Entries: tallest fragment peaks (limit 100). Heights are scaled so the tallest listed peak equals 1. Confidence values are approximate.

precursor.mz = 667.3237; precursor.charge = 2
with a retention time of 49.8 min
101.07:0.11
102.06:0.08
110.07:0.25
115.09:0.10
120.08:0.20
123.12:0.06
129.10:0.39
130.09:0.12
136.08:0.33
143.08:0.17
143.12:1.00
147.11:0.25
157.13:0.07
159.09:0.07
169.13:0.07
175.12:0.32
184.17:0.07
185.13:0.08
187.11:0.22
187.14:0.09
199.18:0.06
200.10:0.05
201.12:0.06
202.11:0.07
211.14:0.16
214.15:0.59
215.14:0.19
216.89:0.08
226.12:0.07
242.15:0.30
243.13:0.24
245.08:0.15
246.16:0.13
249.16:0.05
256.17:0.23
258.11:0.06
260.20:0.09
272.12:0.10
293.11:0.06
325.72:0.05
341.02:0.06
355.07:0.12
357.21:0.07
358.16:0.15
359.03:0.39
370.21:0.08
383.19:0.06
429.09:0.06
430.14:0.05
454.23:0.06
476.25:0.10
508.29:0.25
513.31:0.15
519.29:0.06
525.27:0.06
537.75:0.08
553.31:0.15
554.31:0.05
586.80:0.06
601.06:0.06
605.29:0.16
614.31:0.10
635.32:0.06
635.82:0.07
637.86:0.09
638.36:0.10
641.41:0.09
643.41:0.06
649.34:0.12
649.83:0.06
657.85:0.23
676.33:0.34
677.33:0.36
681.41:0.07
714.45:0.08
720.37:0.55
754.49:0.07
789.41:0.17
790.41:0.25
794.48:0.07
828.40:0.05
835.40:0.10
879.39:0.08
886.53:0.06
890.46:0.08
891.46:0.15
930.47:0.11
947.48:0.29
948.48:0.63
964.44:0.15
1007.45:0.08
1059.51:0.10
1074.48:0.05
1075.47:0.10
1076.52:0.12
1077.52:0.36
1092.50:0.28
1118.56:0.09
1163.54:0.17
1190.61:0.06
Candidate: (cam)-LAQEDPDYGLR
Conf.: favoured
Precursor neutral mass: 1332.633 Da
Interpreted peaks: imm Q at 101.07; imm E at 102.06; imm Y at 136.08; a1 at 143.12; y1 at 175.12; a2 at 214.15; b2 at 242.15; b3 at 370.21; y4 at 508.29; y9-H2O 2+ at 537.75; y6 at 720.37; y7 at 835.40; y8 at 964.44; y9-H2O at 1074.48; y9-NH3 at 1075.47; y9 at 1092.50; y10 at 1163.54

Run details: The sample was sourced from Mus musculus. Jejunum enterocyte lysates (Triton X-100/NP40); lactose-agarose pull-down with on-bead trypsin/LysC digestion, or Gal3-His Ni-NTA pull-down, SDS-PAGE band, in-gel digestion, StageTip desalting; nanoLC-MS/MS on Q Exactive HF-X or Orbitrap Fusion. Sample details: strain: C57BL/6; material: jejunum enterocytes. Digestion protease: trypsin. Precursor fragmentation: HCD.